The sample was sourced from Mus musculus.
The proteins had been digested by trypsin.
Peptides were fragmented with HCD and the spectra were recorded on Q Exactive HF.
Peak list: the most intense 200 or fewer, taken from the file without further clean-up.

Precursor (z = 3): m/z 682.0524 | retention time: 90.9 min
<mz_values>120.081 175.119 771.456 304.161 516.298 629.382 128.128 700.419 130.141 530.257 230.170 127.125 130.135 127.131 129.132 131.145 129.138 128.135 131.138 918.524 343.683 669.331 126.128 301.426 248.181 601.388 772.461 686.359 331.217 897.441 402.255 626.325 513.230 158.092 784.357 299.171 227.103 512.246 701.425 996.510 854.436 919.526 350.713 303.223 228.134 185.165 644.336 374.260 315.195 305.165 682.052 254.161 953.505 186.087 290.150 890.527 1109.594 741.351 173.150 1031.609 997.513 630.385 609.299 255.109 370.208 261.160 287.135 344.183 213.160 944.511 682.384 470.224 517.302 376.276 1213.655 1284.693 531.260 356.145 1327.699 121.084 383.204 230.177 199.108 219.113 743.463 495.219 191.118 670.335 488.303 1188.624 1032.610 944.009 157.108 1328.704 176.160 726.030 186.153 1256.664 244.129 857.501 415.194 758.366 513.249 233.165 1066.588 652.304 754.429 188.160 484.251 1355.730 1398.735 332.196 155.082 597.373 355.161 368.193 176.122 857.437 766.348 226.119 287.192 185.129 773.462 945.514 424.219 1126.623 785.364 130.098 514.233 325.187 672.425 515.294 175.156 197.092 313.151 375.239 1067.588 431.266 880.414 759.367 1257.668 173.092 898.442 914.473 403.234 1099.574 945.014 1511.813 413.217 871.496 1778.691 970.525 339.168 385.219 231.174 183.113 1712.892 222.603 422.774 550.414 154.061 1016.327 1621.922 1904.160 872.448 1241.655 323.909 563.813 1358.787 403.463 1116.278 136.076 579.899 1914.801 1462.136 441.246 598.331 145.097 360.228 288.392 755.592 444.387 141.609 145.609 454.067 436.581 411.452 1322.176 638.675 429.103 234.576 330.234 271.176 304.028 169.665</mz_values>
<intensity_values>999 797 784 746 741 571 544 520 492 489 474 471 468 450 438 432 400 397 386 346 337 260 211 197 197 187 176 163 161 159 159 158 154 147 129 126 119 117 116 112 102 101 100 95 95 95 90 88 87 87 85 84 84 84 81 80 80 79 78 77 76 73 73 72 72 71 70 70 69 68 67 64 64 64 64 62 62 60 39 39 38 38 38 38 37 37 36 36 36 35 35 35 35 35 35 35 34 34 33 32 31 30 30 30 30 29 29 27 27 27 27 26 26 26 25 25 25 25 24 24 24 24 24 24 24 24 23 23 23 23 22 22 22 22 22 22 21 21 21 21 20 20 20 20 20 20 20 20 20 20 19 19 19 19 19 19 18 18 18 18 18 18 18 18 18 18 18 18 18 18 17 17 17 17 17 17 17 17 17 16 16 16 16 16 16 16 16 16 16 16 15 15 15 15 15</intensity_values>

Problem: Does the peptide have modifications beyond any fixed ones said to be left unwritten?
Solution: Yes, this peptide carries a TMT 6/10/11-plex tag on the N-terminus.

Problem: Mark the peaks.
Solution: y1 +R = 175.119 | y2 +E = 304.161 | y4 +PE = 530.257 | y5 +R = 686.359 | y5^2+ = 343.683 | y7 +LD = 914.473 | y9 +LV = 1126.623 | y9^2+ = 563.813 | b1 +[+229.1629]-T = 331.217 | b2 +A = 402.255 | b3 +N = 516.298 | b4 +L = 629.382 | b5 +A = 700.419 | b6 +A = 771.456 | b7 +F = 918.524 | b8 +L = 1031.609 | b11 +VLD = 1358.787 | y1-18 = 157.108 | y1-17 = 158.092 | y2-17 = 287.135 | y3-18 = 415.194 | y4-18 = 512.246 | y4-17 = 513.230 | y5-17 = 669.331 | y6-17 = 784.357 | y7-17 = 897.441 | y8-17 = 996.510 | y9-17 = 1109.594 | y10-17 = 1256.664 | y11-17 = 1327.699 | y12-17 = 1398.735 | y13-17 = 1511.813 | b6-17 = 754.429 | a1 = 303.223 | a2 = 374.260 | a3 = 488.303 | a4 = 601.388 | a5 = 672.425 | a6 = 743.463 | a7 = 890.527 | p^3+ = 682.052 | int LA = 185.129 | int LV-28 = 185.165 | int AN = 186.087 | int AF-28 = 191.118 | int PE-28 = 199.108 | int LV = 213.160 | int AF = 219.113 | int PE = 227.103 | int NL = 228.134 | int FL-28 = 233.165 | int RP = 254.161 | int FL = 261.160 | int AAF = 290.150 | int ANL = 299.171 | int AFL = 332.196 | int PEE = 356.145 | int FLV = 360.228 | int ANLA = 370.208 | int RPE = 383.204 | int LDR = 385.219 | int LAAF = 403.234 | int AFLV = 431.266 | imm(F) = 120.081 | cleaved tag = 230.170 | reporter ion = 126.128 | reporter ion = 127.125 | reporter ion = 127.131 | reporter ion = 128.128 | reporter ion = 128.135 | reporter ion = 129.132 | reporter ion = 129.138 | reporter ion = 130.135 | reporter ion = 130.141 | reporter ion = 131.138 | reporter ion = 131.145 | imm(F) 13C = 121.084 | y1 13C = 176.122 | cleaved tag 13C = 231.174 | y2 13C = 305.165 | y5^2+ 13C = 344.183 | y4-18 13C = 513.249 | y4-17 13C = 514.233 | b3 13C = 517.302 | y4 13C = 531.260 | b4 13C = 630.385 | y5-17 13C = 670.335 | p^3+ 13C = 682.384 | b5 13C = 701.425 | b6 13C = 772.461 | b6 13C2 = 773.462 | y6-17 13C = 785.364 | y7-17 13C = 898.442 | b7 13C = 919.526 | y8-17 13C = 997.513 | b8 13C = 1032.610 | y10-17 13C = 1257.668 | y11-17 13C = 1328.704

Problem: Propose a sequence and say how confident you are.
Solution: [+229.1629]-TANLAAFLVLDRPEER (prob. 0.99)